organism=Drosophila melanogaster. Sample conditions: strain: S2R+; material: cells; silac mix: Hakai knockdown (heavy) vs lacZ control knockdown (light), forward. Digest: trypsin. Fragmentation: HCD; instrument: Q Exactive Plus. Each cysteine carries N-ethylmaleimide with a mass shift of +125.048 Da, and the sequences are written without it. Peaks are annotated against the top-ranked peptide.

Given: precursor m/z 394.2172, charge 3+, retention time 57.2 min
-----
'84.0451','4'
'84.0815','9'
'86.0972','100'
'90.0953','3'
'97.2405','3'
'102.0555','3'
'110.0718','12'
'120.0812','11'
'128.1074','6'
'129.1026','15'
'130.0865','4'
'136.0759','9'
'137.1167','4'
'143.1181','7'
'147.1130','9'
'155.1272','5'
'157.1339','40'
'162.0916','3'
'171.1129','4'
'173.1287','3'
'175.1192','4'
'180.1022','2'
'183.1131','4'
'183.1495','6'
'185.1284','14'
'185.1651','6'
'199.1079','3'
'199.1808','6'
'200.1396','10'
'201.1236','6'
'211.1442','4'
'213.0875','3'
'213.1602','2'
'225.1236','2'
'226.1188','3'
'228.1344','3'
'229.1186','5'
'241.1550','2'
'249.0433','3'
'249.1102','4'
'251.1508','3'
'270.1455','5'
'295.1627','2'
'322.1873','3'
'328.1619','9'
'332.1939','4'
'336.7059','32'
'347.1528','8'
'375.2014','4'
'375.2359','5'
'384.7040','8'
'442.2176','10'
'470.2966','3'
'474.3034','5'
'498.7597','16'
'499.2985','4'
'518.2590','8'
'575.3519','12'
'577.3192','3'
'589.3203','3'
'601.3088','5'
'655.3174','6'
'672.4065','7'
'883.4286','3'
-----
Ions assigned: [(147.1130, "y1"), (332.1939, "y3"), (518.2590, "y5"), (655.3174, "y6"), (328.1619, "y6++"), (384.7040, "y7++"), (883.4286, "y8"), (442.2176, "y8++"), (498.7597, "y9++"), (185.1284, "b2"), (129.1026, "y1-H2O"), (130.0865, "y1-NH3"), (157.1339, "a2"), (201.1236, "internal ID-CO"), (229.1186, "internal ID"), (251.1508, "internal LH"), (322.1873, "internal LHA"), (84.0815, "imm K-NH3"), (86.0972, "imm L/I"), (110.0718, "imm H")]
Possible identities:
* ALIDLHAN(+0.98)ANK: strong
* ALIDLHANAN(+0.98)K: very weak
Same sequence; the site is what is uncertain.
Modifications: deamidation on N8; Formula: C51H85N15O17; Monoisotopic mass: 1179.6248 Da; Error: +4.2 ppm; Bond coverage: 7 of 10; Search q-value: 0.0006